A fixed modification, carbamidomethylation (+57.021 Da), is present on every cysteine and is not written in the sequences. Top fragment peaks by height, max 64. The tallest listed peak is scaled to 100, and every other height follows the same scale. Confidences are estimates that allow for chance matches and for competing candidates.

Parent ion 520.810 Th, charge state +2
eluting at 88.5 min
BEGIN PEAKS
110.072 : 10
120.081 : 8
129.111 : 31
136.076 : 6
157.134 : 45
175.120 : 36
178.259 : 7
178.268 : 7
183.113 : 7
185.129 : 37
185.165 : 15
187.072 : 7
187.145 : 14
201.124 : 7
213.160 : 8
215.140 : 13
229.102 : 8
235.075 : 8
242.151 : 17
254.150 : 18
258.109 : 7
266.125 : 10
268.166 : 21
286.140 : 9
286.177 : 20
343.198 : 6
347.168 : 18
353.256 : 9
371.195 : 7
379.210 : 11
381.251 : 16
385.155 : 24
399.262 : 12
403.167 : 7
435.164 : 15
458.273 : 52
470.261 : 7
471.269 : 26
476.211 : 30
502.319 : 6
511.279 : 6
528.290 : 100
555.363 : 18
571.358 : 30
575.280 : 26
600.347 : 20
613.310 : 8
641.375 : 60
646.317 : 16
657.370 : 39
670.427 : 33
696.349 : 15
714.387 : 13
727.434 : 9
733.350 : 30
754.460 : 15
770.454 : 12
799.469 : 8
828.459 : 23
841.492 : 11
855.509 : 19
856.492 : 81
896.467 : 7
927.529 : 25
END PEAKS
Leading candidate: LAGEVIPSVR - 99%
Matched intensity: 32% | Bonds covered: 7 of 9 | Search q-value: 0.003 | From protein: Probable aldehyde dehydrogenase protein (RHE_CH03161, Q2K5F9) | Residues: 117-126 | Species: Rhizobium etli
Marked peaks:
- 157.134: a2
- 175.120: y1
- 185.129: b2
- 242.151: b3
- 258.109: internal AGE
- 286.140: internal GEV
- 343.198: a4
- 371.195: b4
- 458.273: y4
- 470.261: b5
- 571.358: y5
- 670.427: y6
- 799.469: y7
- 856.492: y8
- 927.529: y9

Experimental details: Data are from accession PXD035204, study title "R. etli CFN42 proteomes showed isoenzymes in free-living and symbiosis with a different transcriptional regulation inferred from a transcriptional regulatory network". The specimen is from Rhizobium etli CFN 42. Sample conditions: strain: CFN42; material: free-living cells; setting: free-living culture; time: 6 h growth; medium: minimal medium with ammonium chloride and succinate. Digestion protease: trypsin. The peptide ions were fragmented by HCD; the mass spectrometer was LTQ.